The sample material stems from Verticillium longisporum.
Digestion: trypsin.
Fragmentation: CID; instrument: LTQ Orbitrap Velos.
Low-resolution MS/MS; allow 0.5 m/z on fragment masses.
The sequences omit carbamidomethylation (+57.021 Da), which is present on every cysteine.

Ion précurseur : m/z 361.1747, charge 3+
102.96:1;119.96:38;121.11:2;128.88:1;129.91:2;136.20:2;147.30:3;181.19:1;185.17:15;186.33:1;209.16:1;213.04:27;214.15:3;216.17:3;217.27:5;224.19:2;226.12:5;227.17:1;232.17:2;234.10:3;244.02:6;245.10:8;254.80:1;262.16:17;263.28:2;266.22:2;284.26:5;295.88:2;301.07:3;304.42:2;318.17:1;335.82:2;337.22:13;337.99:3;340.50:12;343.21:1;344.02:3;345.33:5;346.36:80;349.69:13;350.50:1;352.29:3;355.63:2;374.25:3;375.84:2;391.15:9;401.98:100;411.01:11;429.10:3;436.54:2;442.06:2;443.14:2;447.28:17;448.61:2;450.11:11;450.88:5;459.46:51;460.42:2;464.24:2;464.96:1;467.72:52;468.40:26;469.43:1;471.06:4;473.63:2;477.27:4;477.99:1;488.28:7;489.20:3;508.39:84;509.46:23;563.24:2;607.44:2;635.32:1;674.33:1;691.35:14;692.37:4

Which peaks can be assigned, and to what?
284.26 = y2 | 447.28 = y3 | 691.35 = y5 | 346.36 = y5^2 | 411.01 = y6^2 | 467.72 = y7^2 | 262.16 = b2 | 391.15 = b3 | 488.28 = b4 | 468.40 = b7^2 | 401.98 = y6-H2O^2 | 374.25 = b3-NH3 | 234.10 = a2 | 119.96 = imm(F) | 692.37 = y5 iso1

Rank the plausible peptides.
  FNEPFYHK, 0.99

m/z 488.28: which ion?
Ion: b4. m/z: 488.28. Corresponds to the first 4 residues (FNEP), charge 1+.